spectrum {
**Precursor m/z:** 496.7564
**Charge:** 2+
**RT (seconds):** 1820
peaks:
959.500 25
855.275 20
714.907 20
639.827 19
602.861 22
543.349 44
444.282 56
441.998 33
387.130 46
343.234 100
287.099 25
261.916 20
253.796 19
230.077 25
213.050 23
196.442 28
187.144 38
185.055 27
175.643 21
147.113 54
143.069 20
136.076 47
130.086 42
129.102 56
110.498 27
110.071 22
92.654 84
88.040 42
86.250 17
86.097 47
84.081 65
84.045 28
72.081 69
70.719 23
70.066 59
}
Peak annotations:
  147.113 y_1
  343.234 y_3
  444.282 y_4
  543.349 y_5
  230.077 b_2
  287.099 b_3
  129.102 y_1-H2O
  130.086 y_1-NH3
  213.050 b_2-NH3
  88.040 a_1
  70.066 Imm-P
  72.081 Imm-V
  84.081 Imm-K-NH3
  136.076 Imm-Y
Assignment: DNGYVTPVK 99%
Mods: none
Calculated monoisotopic mass: 991.4975 Da
Matched intensity: 54%
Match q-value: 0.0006
Observed mass: 991.498 Da
Order not shown by the fragments: D1-N2, P7-V8

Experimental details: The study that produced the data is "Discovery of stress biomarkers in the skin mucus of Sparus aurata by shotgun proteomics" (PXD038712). The biological source of the sample is Sparus aurata. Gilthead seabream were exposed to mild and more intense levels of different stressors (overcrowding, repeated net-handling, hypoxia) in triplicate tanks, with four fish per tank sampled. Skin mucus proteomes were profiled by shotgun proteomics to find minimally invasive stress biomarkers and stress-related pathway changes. Recorded for this sample: material: skin mucus; treatment: hypoxia. enzyme=trypsin. Spectrometer: Q Exactive.